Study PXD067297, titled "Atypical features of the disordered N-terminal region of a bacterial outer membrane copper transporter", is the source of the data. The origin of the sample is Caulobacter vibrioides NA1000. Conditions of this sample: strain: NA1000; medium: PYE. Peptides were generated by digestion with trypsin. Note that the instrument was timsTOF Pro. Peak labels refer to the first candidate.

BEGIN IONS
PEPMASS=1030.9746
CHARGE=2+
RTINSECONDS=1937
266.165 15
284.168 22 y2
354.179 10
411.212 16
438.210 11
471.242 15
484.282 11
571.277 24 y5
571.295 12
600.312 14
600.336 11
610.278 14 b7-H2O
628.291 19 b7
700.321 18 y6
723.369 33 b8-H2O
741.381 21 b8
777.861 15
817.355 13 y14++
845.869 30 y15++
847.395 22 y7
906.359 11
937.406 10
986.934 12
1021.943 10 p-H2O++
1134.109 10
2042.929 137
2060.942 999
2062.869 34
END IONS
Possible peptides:
1. EAGLGAELSEEQFEDTAHK (prob. 0.90)
Mods: none
Calculated mass: 2059.9334 Da
Mass error: +0.6 ppm
Species: Caulobacter vibrioides
Order not fixed by the main ion series: E1-L4, A6-E7, S9-Q12, D15-A17, H18-K19